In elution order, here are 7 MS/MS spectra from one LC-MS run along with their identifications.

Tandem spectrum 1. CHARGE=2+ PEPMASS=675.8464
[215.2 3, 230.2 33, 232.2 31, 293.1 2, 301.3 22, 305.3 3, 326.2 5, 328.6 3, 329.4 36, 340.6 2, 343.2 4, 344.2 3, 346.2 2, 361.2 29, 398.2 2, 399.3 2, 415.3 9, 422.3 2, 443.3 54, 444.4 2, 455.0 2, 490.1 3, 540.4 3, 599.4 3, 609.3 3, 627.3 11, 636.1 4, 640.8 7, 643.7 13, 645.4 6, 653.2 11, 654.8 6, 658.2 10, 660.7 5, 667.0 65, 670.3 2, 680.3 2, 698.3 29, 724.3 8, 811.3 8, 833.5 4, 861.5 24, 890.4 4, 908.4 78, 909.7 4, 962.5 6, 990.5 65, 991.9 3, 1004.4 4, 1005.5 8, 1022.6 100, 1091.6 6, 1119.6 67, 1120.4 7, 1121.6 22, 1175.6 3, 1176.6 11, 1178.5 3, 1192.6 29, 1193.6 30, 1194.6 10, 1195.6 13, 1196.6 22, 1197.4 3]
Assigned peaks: 232.2 (y2 +GR), 361.2 (y3 +E), 653.2 (y5 +YE), 724.3 (y6 +A), 811.3 (y7 +S), 908.4 (y8 +P), 1022.6 (y9 +N), 329.4 (b1 +[TMT6plex]-V), 443.3 (b2 +N), 540.4 (b3 +P), 627.3 (b4 +S), 698.3 (b5 +A), 861.5 (b6 +Y), 990.5 (b7 +E), 1119.6 (b8 +E), 1176.6 (b9 +G), 215.2 (y2-NH3), 343.2 (y3-H2O), 890.4 (y8-H2O), 1004.4 (y9-H2O), 1005.5 (y9-NH3), 609.3 (b4-H2O), 680.3 (b5-H2O), 301.3 (a1), 415.3 (a2), 599.4 (a4), 833.5 (a6), 1091.6 (a8), 667.0 (precursor-H2O²⁺), 444.4 (b2 iso1)
Best match: [TMT6plex]-VNPSAYEEGR (99%)
Modifications: a TMT 6/10/11-plex tag on the N-terminus; Formula: C55[13C]4H92N15[15N]O20; Organism: Paratrimastix pyriformis; Observed mass: 1349.678 Da

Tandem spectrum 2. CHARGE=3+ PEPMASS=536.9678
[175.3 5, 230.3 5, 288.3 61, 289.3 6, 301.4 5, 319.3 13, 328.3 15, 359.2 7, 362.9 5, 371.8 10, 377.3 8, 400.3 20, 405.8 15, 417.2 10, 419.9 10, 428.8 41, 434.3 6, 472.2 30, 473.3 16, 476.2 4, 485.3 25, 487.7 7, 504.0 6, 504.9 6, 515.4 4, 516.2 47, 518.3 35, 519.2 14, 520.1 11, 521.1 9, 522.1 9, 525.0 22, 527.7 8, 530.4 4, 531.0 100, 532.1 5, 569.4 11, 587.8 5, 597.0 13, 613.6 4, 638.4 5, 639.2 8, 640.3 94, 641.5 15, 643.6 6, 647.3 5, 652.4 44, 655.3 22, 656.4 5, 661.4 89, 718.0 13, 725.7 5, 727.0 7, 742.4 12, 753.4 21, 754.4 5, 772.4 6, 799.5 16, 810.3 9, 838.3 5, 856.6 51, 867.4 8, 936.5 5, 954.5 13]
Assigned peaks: 288.3 (y2 +LR), 417.2 (y3 +E), 518.3 (y4 +T), 655.3 (y5 +H), 328.3 (y5²⁺), 742.4 (y6 +S), 371.8 (y6²⁺), 799.5 (y7 +G), 400.3 (y7²⁺), 856.6 (y8 +G), 428.8 (y8²⁺), 485.3 (y9²⁺ +L), 359.2 (b1 +[TMT6plex]-E), 472.2 (b2 +I), 569.4 (b3 +P), 640.3 (b4 +A), 753.4 (b5 +L), 405.8 (b6²⁺ +G), 867.4 (b7 +G), 434.3 (b7²⁺), 954.5 (b8 +S), 597.0 (b10²⁺ +HT), 661.4 (b11²⁺ +E), 718.0 (b12²⁺ +L), 838.3 (y8-H2O), 419.9 (y8-H2O²⁺), 476.2 (y9-H2O²⁺), 936.5 (b8-H2O), 587.8 (b10-H2O²⁺), 652.4 (b11-H2O²⁺), 531.0 (precursor-H2O³⁺), 519.2 (y4 iso1), 641.5 (b4 iso1), 656.4 (y5 iso1), 754.4 (b5 iso1)
Best match: [TMT6plex]-EIPALGGSHTELR (99%)
Modifications: a TMT 6/10/11-plex tag on the N-terminus; Formula: C67[13C]4H118N19[15N]O22; Organism: Paratrimastix pyriformis; Observed mass: 1607.882 Da

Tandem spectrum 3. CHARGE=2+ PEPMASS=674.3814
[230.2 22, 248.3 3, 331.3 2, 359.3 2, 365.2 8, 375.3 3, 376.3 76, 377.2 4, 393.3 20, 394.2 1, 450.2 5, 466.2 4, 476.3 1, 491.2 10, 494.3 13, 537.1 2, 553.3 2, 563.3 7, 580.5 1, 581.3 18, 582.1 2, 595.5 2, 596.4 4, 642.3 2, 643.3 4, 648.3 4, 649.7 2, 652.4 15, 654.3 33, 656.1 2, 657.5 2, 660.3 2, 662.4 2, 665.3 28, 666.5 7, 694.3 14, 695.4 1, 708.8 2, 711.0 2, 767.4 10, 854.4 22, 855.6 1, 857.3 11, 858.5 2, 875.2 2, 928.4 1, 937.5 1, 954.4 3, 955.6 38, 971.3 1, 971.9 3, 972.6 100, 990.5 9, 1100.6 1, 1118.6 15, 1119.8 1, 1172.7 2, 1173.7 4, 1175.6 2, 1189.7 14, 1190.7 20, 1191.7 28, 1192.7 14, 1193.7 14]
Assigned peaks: 376.3 (y1 +K[TMT6plex]), 491.2 (y2 +D), 654.3 (y3 +Y), 767.4 (y4 +I), 854.4 (y5 +S), 955.6 (y6 +T), 393.3 (b1 +[TMT6plex]-Y), 494.3 (b2 +T), 581.3 (b3 +S), 694.3 (b4 +I), 857.3 (b5 +Y), 972.6 (b6 +D), 359.3 (y1-NH3), 375.3 (y4-H2O²⁺), 563.3 (b3-H2O), 954.4 (b6-H2O), 365.2 (a1), 466.2 (a2), 665.3 (precursor-H2O²⁺), 377.2 (y1 iso1), 394.2 (b1 iso1), 582.1 (b3 iso1), 695.4 (b4 iso1), 855.6 (y5 iso1), 858.5 (b5 iso1)
Best match: [TMT6plex]-YTSIYDK[TMT6plex] (99%)
Modifications: a TMT 6/10/11-plex tag on the N-terminus and a TMT 6/10/11-plex tag on K7; Formula: C57[13C]8H100N10[15N]2O18; Observed mass: 1346.748 Da

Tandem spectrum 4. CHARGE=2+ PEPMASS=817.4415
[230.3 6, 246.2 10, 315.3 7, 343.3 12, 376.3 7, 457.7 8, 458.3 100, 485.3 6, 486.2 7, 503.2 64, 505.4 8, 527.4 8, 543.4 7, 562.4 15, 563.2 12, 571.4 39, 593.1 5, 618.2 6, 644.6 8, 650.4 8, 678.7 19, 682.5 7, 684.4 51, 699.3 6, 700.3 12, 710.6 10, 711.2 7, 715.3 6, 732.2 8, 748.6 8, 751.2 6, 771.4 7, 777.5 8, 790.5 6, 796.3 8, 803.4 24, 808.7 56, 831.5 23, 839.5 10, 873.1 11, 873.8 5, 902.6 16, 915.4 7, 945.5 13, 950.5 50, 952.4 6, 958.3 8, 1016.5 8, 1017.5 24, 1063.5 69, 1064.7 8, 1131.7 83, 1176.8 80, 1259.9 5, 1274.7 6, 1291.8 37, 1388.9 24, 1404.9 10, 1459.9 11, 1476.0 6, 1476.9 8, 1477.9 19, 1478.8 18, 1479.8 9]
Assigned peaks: 246.2 (y2 +AR), 503.2 (y4 +QE), 618.2 (y5 +D), 732.2 (y6 +N), 803.4 (y7 +A), 950.5 (y8 +F), 1063.5 (y9 +I), 1176.8 (y10 +I), 1291.8 (y11 +D), 343.3 (b1 +[TMT6plex]-I), 458.3 (b2 +D), 571.4 (b3 +I), 684.4 (b4 +I), 831.5 (b5 +F), 902.6 (b6 +A), 1016.5 (b7 +N), 1131.7 (b8 +D), 1259.9 (b9 +Q), 1388.9 (b10 +E), 1459.9 (b11 +A), 485.3 (y4-H2O), 486.2 (y4-NH3), 715.3 (y6-NH3), 1274.7 (y11-NH3), 315.3 (a1), 543.4 (a3), 808.7 (precursor-H2O²⁺)
Best match: [TMT6plex]-IDIIFANDQEAR (99%)
Modifications: a TMT 6/10/11-plex tag on the N-terminus; Formula: C69[13C]4H117N18[15N]O23; Organism: Paratrimastix pyriformis; Observed mass: 1632.868 Da

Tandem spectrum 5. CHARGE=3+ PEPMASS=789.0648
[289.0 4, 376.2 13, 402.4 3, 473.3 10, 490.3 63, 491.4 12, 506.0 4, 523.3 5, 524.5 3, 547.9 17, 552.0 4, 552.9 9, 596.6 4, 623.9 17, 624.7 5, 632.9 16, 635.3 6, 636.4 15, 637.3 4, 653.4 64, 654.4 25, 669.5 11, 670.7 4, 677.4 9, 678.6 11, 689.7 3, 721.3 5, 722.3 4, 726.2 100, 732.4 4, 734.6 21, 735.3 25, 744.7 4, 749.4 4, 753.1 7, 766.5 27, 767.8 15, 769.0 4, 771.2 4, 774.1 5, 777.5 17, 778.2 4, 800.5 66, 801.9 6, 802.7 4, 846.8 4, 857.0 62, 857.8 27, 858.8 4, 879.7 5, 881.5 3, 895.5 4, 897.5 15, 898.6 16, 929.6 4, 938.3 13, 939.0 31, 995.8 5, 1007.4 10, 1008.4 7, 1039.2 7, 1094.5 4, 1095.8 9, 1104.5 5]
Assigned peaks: 376.2 (y1 +K[TMT6plex]), 490.3 (y2 +N), 653.4 (y3 +Y), 766.5 (y4 +L), 897.5 (y5 +M), 677.4 (b4), 1007.4 (b7 +GC[Carbamidomethyl]L), 1094.5 (b8 +S), 547.9 (b8²⁺), 678.6 (b10²⁺ +C[Carbamidomethyl]T), 735.3 (b11²⁺ +L), 800.5 (b12²⁺ +M), 857.0 (b13²⁺ +L), 938.3 (b14²⁺ +Y), 473.3 (y2-NH3), 635.3 (y3-H2O), 669.5 (b10-H2O²⁺), 726.2 (b11-H2O²⁺), 636.4 (y8²⁺ or y3-NH3), 491.4 (y2 iso1), 654.4 (y3 iso1), 1008.4 (b7 iso1)
Best match: [TMT6plex]-DNFAGC[Carbamidomethyl]LSC[Carbamidomethyl]TLMLYNK[TMT6plex] (99%)
Modifications: a TMT 6/10/11-plex tag on the N-terminus, carbamidomethylation on C6, carbamidomethylation on C9 and a TMT 6/10/11-plex tag on K16; Formula: C97[13C]8H167N23[15N]2O30S3; Organism: Paratrimastix pyriformis; Observed mass: 2364.173 Da

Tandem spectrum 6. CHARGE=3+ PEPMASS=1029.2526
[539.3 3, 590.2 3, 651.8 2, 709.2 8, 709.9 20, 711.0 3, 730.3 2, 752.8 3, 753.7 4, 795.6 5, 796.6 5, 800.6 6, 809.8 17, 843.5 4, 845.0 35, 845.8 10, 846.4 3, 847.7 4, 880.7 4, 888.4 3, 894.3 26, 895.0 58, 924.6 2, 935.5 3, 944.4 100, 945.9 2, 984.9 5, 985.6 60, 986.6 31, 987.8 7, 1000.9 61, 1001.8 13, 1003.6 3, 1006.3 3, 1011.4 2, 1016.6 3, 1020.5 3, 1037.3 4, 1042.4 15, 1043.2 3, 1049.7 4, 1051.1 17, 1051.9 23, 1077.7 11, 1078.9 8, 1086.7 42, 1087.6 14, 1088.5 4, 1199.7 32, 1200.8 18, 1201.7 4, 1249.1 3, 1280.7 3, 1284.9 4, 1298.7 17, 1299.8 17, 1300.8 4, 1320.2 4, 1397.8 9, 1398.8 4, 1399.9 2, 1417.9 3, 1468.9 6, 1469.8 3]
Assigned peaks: 985.6 (y9), 1086.7 (y10 +T), 1199.7 (y11 +L), 1298.7 (y12 +V), 1397.8 (y13 +V), 1468.9 (y14 +A), 1077.7 (b8), 1417.9 (b11 +PQD), 709.9 (b11²⁺), 809.8 (b13²⁺ +SL), 845.0 (b14²⁺ +A), 895.0 (b15²⁺ +V), 944.4 (b16²⁺ +V), 1000.9 (b17²⁺ +L), 1051.1 (b18²⁺ +T), 1042.4 (b18-H2O²⁺), 1049.7 (a8), 986.6 (y9 iso1), 1078.9 (b8 iso1), 1087.6 (y10 iso1), 1200.8 (y11 iso1), 1299.8 (y12 iso1), 1398.8 (y13 iso1), 1469.8 (y14 iso1)
Best match: [TMT6plex]-RPAELPALPQDSLAVVLTPAQVAALC[Carbamidomethyl]R (99%)
Modifications: a TMT 6/10/11-plex tag on the N-terminus and carbamidomethylation on C26; Formula: C134[13C]4H234N37[15N]O39S; Organism: Paratrimastix pyriformis; Observed mass: 3084.736 Da

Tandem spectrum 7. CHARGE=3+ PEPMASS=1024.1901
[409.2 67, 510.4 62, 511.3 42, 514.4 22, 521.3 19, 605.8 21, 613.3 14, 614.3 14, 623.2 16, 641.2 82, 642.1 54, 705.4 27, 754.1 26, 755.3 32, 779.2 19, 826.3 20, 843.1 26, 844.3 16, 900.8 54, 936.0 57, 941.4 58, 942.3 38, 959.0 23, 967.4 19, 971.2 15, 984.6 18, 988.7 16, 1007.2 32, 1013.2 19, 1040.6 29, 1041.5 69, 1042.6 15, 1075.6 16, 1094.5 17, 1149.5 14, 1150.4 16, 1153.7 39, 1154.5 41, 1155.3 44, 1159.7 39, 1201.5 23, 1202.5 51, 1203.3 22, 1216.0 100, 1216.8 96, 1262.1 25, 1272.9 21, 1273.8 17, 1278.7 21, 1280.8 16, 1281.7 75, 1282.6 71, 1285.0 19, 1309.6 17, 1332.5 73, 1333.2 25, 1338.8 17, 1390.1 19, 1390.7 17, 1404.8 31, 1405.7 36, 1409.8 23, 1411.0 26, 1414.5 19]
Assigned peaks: 409.2 (y3 +YAR), 510.4 (y4 +T), 641.2 (y5 +M), 1041.5 (y9), 1201.5 (y10 +C[Carbamidomethyl]), 514.4 (b3 +[TMT6plex]-NAV), 613.3 (b4 +V), 941.4 (b8), 1040.6 (b9 +V), 1153.7 (b10 +L), 1281.7 (b12 +GA), 1338.8 (b13 +G), 1409.8 (b14 +A), 705.4 (b14²⁺), 779.2 (b15²⁺ +F), 936.0 (b18²⁺ +ELA), 1216.0 (b23²⁺), 942.3 (b8 iso1), 1042.6 (y9 iso1), 1282.6 (b12 iso1)
Best match: [TMT6plex]-NAVVDGGVVLGAGAFELAC[Carbamidomethyl]SEALMTYAR (99%)
Modifications: a TMT 6/10/11-plex tag on the N-terminus and carbamidomethylation on C19; Formula: C131[13C]4H217N34[15N]O42S2; Organism: Paratrimastix pyriformis; Observed mass: 3069.548 Da

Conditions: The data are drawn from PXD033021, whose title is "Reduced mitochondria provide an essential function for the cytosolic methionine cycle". The sample is from Paratrimastix pyriformis. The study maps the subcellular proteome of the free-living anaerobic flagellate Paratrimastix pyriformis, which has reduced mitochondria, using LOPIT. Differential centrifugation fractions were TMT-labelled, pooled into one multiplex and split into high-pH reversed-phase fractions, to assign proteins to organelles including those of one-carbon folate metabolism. Enzyme used for proteolysis: trypsin. Acquired on Orbitrap Fusion with CID. Low-resolution MS/MS; allow 0.5 m/z on fragment masses.